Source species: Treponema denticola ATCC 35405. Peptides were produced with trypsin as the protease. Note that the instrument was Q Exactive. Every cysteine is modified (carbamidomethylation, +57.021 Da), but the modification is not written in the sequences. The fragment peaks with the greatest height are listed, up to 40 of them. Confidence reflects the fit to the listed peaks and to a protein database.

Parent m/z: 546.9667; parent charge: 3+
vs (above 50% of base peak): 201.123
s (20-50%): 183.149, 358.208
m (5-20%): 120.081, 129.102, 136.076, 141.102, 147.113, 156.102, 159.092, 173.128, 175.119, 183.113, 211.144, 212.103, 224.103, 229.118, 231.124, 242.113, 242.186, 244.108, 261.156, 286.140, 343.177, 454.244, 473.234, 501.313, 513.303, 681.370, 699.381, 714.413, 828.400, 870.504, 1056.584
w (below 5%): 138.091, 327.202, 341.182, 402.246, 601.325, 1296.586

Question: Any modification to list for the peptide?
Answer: Negative.

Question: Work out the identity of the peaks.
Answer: y1 147.113 | y2 261.156 | y3 358.208 | y4 473.234 | y5 601.325 | y6 714.413 | y8 870.504 | y9 1056.584 | b2 229.118 | b3 286.140 | y1-H2O 129.102 | y3-NH3 341.182 | a2 201.123 | internal PI-CO 183.149 | internal PI 211.144 | internal PN 212.103 | internal GSP-H2O 224.103 | internal GSP 242.113 | internal LK 242.186 | internal WG 244.108 | internal WGV 343.177 | internal PIWG 454.244 | imm(W) 159.092

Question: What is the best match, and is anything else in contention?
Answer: DLGSPIWGVLKDPNK (confidence 99%)

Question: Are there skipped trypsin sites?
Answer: Number missed: 1, directly after K11.

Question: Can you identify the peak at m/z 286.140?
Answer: m/z 286.140 is identified as b3, representing the first 3 residues (DLG), charge 1+.

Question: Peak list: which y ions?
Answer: y1, y2, y3, y4, y5, y6, y8 and y9.